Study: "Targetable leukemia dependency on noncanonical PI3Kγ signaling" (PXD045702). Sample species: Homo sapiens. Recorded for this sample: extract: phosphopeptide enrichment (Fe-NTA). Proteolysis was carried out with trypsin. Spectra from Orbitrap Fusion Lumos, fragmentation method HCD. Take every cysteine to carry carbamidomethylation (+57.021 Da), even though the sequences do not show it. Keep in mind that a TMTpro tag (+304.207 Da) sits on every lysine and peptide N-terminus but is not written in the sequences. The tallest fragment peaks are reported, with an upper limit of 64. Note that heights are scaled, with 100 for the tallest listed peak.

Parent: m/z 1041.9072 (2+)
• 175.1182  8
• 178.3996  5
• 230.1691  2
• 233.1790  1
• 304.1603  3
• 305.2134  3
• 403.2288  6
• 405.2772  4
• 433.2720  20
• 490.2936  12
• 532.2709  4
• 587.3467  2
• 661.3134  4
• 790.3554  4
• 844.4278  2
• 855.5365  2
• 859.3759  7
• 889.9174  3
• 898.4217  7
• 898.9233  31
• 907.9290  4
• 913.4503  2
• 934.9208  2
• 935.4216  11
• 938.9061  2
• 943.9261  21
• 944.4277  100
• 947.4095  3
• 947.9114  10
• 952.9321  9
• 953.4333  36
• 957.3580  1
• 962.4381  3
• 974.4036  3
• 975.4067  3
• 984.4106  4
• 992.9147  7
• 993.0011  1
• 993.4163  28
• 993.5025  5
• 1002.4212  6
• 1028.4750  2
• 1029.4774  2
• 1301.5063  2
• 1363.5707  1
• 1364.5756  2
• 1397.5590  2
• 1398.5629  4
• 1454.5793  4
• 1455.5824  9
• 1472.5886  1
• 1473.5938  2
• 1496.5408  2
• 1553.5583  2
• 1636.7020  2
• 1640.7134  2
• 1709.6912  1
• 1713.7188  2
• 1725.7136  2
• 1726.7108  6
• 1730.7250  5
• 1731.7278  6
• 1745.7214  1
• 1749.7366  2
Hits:
* QGPPCS(+79.97)DS(+79.97)EEEVER (confidence 99%)
PTMs: phosphorylation on S6 and phosphorylation on S8
Precursor error: +1.1 ppm
Explained intensity: 28%
Backbone bonds with an ion: 11 of 13
Source protein: Ribosomal RNA-processing protein 8 (RRP8, O43159)
Residues the ladder does not order: P4-C5, S6-D7
Peak labels: y1 +R 175.1182; y2 +E 304.1603; y3 +V 403.2288; y4 +E 532.2709; y5 +E 661.3134; y6 +E 790.3554; y7 +S(+79.97) 957.3580; b1 +Q 433.2720; b2 +G 490.2936; b3 +P 587.3467; b5 +PC 844.4278; y7-H3PO4 859.3759; y8-H3PO4 974.4036; b6-H3PO4 913.4503; b6-H2O 993.4163; b7-H3PO4 1028.4750; a1 405.2772; parent-H3PO4²⁺ 992.9147; whole tag 305.2134; y8-H3PO4+i 975.4067; b7-H3PO4+i 1029.4774